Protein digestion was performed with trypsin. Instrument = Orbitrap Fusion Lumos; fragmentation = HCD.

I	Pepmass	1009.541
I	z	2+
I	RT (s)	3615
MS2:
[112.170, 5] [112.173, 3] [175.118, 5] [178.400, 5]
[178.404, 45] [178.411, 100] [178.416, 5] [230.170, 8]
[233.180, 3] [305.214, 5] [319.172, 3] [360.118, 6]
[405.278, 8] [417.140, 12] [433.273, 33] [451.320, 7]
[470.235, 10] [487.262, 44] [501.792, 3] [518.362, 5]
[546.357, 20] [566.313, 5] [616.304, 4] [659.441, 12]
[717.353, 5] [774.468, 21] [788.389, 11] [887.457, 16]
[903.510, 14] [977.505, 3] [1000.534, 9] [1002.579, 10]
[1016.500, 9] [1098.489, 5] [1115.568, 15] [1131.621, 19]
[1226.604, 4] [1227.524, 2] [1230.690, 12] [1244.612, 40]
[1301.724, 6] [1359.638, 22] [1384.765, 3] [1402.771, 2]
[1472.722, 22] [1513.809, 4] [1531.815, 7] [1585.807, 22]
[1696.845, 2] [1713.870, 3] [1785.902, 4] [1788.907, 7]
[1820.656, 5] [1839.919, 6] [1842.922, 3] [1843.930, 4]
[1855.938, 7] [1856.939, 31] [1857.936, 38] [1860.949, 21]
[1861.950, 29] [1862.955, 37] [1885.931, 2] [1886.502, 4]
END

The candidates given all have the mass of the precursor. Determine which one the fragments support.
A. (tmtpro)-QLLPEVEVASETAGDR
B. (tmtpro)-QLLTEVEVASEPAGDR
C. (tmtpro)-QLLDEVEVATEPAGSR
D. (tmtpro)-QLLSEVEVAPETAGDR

(tmtpro)-QLLDEVEVATEPAGSR, listed as C. Matched b and y ions: 8 for A, 8 for B, 24 for C and 8 for D.

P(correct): 99%
Assigned peaks: 175.12 y1, 305.21 tag ion, 319.17 y3, 405.28 a1, 433.27 b1, 470.24 y5-NH3, 487.26 y5, 518.36 a2, 546.36 b2, 616.30 y6, 659.44 b3, 717.35 y7, 774.47 b4, 788.39 y8, 887.46 y9, 903.51 b5, 1000.53 precursor-H2O^2, 1002.58 b6, 1016.50 y10, 1115.57 y11, 1131.62 b7, 1226.60 y12-H2O, 1230.69 b8, 1244.61 y12, 1301.72 b9, 1359.64 y13, 1384.77 b10-H2O, 1402.77 b10, 1472.72 y14, 1513.81 b11-H2O, 1531.82 b11, 1585.81 y15